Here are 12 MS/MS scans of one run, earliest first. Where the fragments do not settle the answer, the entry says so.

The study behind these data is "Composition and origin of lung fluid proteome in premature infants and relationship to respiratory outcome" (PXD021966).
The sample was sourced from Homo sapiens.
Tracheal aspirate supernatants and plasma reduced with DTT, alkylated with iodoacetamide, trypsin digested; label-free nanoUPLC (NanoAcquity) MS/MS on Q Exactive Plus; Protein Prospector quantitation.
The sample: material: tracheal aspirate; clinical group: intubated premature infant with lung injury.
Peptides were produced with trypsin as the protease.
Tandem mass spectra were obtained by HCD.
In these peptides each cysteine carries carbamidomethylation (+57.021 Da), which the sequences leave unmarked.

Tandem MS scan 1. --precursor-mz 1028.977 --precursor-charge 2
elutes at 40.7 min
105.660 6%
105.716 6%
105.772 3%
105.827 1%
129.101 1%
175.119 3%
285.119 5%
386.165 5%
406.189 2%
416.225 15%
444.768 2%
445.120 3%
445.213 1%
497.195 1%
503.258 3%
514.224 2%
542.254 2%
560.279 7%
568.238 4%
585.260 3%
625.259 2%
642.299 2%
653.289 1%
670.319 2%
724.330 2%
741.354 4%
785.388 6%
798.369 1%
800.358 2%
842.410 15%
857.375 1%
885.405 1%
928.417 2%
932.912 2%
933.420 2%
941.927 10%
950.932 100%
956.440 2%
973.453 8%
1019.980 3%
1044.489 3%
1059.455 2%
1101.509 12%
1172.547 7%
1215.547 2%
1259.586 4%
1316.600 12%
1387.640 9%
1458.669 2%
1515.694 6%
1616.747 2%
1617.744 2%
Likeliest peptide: REQSQKPCSNGGPAAAGEGR (probable, 85%); else none of these (unlikely, 15%)
Peak assignments:
175.119	y1
560.279	y6
785.388	y9
842.410	y10
932.912	b19-H2O++
933.420	b19-NH3++
941.927	b19++
950.932	y19++
1019.980	prec-H2O++
1101.509	b9
1215.547	b10

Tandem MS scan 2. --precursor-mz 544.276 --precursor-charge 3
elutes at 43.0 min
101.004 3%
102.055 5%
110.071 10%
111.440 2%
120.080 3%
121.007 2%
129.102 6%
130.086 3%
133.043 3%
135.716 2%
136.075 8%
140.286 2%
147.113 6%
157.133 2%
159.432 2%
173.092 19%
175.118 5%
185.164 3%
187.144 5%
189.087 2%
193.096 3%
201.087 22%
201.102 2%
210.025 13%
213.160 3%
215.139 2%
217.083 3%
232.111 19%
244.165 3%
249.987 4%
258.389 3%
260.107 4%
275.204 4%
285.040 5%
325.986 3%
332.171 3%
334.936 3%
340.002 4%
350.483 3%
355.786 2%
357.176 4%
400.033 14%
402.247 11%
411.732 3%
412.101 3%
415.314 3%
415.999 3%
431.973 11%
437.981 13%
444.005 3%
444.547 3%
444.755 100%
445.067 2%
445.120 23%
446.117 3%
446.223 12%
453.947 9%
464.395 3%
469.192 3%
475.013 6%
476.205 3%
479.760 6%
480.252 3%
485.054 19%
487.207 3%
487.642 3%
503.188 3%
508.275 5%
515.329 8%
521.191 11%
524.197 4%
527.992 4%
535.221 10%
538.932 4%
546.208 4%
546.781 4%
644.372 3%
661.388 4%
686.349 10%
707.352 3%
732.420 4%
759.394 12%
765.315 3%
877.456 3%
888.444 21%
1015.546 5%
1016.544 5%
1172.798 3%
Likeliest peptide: CVNELGPEASEAVKK (probable, 90%)
Peak assignments:
102.055	Imm-E
129.102	y1-H2O
130.086	y1-NH3
133.043	a1
147.113	y1
232.111	a2
260.107	b2
275.204	y2
479.760	y9++
503.188	b4
508.275	y10++
644.372	y6-NH3
661.388	y6
686.349	y13++
732.420	y7
1015.546	y10
1016.544	y10 13C

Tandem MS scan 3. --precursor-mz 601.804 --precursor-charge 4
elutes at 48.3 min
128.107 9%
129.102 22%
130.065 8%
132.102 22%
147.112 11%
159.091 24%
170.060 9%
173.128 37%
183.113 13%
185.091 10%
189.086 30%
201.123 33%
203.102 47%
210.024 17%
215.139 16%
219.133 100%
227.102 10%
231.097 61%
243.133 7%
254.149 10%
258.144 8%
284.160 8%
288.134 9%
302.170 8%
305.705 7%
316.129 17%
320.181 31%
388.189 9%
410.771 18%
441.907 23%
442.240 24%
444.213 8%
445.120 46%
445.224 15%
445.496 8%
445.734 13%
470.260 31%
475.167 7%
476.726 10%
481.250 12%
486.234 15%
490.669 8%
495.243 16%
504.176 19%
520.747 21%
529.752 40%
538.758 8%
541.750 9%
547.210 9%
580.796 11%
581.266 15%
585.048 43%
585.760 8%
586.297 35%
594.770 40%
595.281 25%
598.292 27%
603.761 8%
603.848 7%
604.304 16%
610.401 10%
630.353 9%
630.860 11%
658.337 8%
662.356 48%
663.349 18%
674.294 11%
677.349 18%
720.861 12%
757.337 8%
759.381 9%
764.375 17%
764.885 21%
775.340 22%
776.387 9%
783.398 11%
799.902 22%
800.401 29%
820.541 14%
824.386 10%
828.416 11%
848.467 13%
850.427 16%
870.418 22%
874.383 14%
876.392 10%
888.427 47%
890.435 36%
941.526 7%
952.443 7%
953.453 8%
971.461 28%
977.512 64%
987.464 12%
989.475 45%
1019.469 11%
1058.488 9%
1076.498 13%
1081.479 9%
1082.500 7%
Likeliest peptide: SRQPEPEQEPGM(ox)SDPLPKPLR (probable, 90%)
Peak assignments:
305.705	y5++
410.771	y7++
441.907	y12+++
442.240	y12+++ 13C
476.726	b8++
581.266	b5-NH3
598.292	b5
610.401	y5
630.353	y12-CH4SO++
630.860	y12-CH4SO++ 13C
662.356	y12++
820.541	y7
824.386	b7
952.443	b8
953.453	b8 13C
1081.479	b9

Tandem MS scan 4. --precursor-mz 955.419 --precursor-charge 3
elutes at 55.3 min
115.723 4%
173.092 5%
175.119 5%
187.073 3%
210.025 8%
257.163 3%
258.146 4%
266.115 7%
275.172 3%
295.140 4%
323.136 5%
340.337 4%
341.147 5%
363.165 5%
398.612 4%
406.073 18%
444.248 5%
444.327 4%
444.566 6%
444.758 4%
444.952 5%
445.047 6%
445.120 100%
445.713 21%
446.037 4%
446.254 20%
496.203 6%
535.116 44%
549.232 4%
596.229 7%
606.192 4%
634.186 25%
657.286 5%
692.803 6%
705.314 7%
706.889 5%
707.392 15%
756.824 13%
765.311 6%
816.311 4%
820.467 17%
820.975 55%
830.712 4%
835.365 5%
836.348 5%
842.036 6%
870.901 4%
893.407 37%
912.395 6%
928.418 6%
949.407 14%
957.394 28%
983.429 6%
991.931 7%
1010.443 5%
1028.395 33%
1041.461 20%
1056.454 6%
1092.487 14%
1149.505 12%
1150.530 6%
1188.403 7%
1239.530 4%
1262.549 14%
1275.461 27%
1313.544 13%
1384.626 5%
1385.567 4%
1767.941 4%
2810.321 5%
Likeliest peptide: EGPGPEDTVQDNLGAAGAEEEQEEHQK (probable, 90%)
Peak assignments:
187.073	b2
258.146	y2-NH3
266.115	b3-H2O
275.172	y2
323.136	b4-H2O
341.147	b4
496.203	PGPED internal
549.232	b6-H2O
657.286	y11++
692.803	y12++
756.824	y14++
765.311	b8-H2O
949.407	prec-H2O+++
983.429	y18-NH3++
991.931	y18++
1010.443	b10
1041.461	y19++
1056.454	y8
1149.505	y21++
1239.530	b12
1262.549	y23++
1313.544	y11

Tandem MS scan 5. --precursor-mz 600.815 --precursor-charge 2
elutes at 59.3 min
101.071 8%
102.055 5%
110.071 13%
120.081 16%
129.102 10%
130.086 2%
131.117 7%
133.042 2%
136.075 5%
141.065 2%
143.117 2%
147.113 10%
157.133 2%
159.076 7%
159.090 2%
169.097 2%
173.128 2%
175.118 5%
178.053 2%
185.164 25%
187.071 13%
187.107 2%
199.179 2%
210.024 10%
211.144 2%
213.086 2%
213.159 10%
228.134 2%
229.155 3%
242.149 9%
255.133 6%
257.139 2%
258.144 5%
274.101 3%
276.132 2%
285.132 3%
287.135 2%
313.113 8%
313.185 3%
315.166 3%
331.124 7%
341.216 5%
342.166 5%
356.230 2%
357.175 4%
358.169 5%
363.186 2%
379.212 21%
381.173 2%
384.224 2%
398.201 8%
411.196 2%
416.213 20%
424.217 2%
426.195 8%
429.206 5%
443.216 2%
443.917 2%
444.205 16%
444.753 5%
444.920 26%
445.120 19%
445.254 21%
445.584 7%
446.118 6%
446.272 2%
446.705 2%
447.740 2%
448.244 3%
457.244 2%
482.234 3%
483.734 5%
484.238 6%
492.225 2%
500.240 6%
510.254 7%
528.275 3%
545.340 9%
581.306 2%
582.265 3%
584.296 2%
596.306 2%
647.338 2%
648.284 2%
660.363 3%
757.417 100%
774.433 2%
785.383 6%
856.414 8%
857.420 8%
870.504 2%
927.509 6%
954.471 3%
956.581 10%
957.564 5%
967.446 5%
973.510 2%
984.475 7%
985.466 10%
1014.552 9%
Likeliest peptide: GESGLPDVASLR (confident, 99%)
Peak assignments:
102.055	Imm-E
159.076	a2
175.118	y1
187.071	b2
258.144	SGL internal
274.101	b3
313.113	b4-H2O
331.124	b4
379.212	y7++
416.213	a5
426.195	b5-H2O
444.205	b5
446.272	y4
545.340	y5
660.363	y6
757.417	y7
870.504	y8
927.509	y9
1014.552	y10

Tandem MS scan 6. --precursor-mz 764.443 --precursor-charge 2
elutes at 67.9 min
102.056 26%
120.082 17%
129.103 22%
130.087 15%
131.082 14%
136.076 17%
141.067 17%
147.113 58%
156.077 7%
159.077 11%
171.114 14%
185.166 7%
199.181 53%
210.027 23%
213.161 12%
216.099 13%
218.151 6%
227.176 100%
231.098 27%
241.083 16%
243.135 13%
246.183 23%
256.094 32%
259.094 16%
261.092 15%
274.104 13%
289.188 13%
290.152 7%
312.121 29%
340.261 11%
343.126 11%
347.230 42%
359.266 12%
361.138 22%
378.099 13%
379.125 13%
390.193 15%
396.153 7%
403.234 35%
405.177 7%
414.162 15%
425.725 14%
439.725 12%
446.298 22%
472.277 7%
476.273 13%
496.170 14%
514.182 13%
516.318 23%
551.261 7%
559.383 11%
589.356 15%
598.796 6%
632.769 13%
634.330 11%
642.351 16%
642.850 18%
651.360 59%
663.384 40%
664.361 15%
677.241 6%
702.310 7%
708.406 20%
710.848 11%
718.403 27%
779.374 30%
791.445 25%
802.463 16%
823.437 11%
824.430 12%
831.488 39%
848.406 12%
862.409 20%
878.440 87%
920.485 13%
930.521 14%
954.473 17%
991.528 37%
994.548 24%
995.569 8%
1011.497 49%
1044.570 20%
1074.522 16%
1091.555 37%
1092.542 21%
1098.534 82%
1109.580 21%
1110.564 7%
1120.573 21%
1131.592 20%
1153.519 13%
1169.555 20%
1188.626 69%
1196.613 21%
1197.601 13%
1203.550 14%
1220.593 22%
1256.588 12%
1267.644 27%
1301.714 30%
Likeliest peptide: LLLGSNQNEIVSLK (confident, 99%)
Peak assignments:
102.056	Imm-E
129.103	y1-H2O
130.087	y1-NH3
147.113	y1
199.181	a2
227.176	b2
340.261	b3
347.230	y3
446.298	y4
559.383	y5
642.351	y12-H2O++
642.850	y12-NH3++
651.360	y12++
708.406	b7-H2O
802.463	y7
823.437	b8-NH3
930.521	y8
1044.570	y9
1131.592	y10
1188.626	y11
1301.714	y12

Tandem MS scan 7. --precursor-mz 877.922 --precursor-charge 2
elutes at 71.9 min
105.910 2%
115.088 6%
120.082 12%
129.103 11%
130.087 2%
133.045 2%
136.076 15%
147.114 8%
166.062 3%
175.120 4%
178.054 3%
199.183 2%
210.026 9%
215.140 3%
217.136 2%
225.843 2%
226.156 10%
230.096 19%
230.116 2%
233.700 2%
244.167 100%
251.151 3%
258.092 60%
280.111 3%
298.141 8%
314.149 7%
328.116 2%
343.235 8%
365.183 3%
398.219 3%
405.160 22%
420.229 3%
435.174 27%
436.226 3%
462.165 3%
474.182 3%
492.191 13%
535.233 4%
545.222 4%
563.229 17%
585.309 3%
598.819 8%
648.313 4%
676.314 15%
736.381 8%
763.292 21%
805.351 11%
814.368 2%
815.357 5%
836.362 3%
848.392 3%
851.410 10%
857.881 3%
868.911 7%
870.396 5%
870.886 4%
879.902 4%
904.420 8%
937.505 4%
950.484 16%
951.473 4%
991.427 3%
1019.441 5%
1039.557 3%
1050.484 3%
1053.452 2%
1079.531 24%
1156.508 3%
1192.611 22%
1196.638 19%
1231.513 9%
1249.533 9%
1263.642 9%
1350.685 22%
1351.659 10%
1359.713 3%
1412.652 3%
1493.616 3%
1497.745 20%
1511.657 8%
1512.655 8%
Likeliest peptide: GERELPNSHSMICPK (likely, 70%); else none of these (unlikely, 30%)
Peak assignments:
129.103	y1-H2O
130.087	y1-NH3
147.114	y1
226.156	y2-H2O
244.167	y2
405.160	MIC internal
492.191	SMIC internal
585.309	b5
648.313	y5
676.314	b12++
868.911	prec-H2O++
1351.659	b12
1412.652	y12
1511.657	b13
1512.655	b13 13C

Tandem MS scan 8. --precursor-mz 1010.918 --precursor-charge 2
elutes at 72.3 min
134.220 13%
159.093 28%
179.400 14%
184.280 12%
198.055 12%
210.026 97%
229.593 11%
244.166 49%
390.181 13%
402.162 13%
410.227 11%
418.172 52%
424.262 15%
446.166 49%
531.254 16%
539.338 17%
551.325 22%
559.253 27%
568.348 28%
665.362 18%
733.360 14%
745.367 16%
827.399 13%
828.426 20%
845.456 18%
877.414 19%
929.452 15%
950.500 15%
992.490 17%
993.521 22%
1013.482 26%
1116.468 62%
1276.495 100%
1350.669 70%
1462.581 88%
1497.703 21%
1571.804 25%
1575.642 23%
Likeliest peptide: SDGWLWCGTTTDYDTDK (probable, 90%)
Peak assignments:
159.093	Imm-W
418.172	a4
446.166	b4
531.254	a5
559.253	b5
1116.468	y10
1276.495	y11
1462.581	y12
1575.642	y13

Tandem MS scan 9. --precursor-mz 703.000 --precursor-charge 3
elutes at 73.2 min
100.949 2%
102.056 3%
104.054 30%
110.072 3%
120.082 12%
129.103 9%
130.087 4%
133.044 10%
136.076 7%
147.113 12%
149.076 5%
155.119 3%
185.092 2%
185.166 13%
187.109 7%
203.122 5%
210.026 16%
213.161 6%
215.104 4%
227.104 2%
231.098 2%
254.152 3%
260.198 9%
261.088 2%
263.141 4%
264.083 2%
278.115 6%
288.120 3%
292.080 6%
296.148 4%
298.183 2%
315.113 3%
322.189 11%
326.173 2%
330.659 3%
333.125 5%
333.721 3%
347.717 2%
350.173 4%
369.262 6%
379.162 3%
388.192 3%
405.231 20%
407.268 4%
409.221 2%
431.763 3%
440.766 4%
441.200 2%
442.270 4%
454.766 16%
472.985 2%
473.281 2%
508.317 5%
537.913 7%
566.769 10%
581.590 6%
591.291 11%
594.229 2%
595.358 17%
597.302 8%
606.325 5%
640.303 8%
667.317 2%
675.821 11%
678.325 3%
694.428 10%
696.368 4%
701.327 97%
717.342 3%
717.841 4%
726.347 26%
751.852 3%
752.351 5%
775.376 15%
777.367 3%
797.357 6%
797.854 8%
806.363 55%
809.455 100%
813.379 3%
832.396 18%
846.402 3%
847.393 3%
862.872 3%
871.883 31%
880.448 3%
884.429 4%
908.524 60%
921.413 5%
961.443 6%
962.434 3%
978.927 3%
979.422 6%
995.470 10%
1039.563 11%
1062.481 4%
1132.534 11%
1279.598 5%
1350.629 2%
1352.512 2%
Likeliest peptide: YNTYAYVGLTEGPSPGDFR (probable, 90%)
Peak assignments:
102.056	Imm-E
120.082	Imm-F
136.076	Imm-Y
261.088	b2-NH3
278.115	b2
296.148	y5++
322.189	y2
330.659	y6-H2O++
379.162	b3
388.192	y7++
591.291	y5
678.325	y6
775.376	y7
832.396	y8
961.443	y9
1062.481	y10

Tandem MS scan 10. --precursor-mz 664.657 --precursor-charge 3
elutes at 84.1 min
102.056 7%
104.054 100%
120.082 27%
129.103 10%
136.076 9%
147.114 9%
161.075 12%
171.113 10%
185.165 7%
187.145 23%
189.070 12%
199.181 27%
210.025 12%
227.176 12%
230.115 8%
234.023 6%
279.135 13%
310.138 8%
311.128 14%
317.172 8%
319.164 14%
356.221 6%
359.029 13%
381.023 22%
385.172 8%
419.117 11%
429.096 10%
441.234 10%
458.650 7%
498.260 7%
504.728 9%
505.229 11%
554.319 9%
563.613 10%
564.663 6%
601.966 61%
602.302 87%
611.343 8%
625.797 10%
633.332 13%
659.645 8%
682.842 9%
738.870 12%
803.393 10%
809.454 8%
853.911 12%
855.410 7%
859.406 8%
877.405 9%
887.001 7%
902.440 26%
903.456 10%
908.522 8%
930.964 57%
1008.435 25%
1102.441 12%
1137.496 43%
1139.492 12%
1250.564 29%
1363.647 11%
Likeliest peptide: MGPTELLIEMEDWKGDK (confident, 99%)
Peak assignments:
102.056	Imm-E
104.054	Imm-M
129.103	y1-H2O
147.114	y1
161.075	a2
189.070	b2
199.181	LL-CO internal
227.176	LL internal
317.172	y5++
319.164	y3
356.221	ELL internal
385.172	GPTE internal
441.234	PTEL internal
504.728	y8++
505.229	y8++ 13C
554.319	PTELL internal
601.966	y15+++
602.302	y15+++ 13C
625.797	y10++
633.332	y5
738.870	y12++
803.393	y13++
853.911	y14++
859.406	y7-H2O
877.405	y7
902.440	y15++
930.964	y16++
1008.435	y8
1137.496	y9
1250.564	y10
1363.647	y11

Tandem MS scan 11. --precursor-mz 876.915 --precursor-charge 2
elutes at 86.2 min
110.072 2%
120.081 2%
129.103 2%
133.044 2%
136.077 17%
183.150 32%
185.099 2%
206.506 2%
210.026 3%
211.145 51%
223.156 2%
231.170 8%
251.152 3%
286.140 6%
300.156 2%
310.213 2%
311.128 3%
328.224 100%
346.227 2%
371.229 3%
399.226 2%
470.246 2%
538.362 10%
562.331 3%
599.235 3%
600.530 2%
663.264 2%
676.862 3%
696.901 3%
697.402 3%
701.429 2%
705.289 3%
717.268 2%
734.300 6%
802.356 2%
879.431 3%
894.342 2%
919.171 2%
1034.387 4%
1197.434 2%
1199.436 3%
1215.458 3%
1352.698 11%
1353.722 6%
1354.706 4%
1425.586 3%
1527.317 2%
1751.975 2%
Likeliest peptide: NM(ox)CGLAACASYPIPLV (probable, 90%)
Peak assignments:
133.044	Imm-C(cam)
136.077	Imm-Y
183.150	PI-CO internal
211.145	PI internal
231.170	y2
310.213	y3-H2O
328.224	y3
538.362	y5
663.264	b6
701.429	y6
717.268	b7-NH3
734.300	b7
894.342	b8
1034.387	b10-H2O
1197.434	b11-H2O
1215.458	b11
1425.586	b13

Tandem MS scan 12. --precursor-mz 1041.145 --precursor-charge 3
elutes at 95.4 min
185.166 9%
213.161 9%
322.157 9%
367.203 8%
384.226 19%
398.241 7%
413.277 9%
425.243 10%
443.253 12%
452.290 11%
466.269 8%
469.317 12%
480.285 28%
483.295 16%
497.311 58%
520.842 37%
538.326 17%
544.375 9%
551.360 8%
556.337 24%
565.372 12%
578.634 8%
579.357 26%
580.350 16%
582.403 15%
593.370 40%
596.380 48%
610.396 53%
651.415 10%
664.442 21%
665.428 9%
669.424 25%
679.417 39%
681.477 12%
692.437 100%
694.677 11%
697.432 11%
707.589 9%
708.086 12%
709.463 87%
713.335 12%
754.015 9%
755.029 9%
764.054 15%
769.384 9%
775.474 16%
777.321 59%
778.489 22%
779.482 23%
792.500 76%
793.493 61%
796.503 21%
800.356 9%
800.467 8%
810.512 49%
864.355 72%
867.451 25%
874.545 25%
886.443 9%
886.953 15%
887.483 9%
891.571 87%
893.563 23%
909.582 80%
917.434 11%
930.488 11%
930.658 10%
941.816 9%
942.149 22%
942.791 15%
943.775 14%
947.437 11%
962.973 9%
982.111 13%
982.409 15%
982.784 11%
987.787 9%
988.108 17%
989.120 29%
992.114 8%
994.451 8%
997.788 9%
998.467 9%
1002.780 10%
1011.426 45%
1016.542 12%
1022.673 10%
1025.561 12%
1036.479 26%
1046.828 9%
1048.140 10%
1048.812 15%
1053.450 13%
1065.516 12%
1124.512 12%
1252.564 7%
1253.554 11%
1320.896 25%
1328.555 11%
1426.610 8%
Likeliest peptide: VIETLLMDTPSSYEAAM(ox)ELFSPDQDM(ox)R (probable, 90%)
Peak assignments:
185.166	a2
213.161	b2
322.157	y2
425.243	b4-H2O
443.253	b4
538.326	b5-H2O
556.337	b5
651.415	b6-H2O
669.424	b6
777.321	y6
800.356	y7-CH4SO
800.467	b7
864.355	y7
1011.426	y8
1016.542	b9
1053.450	y18++
1124.512	y9
1253.554	y10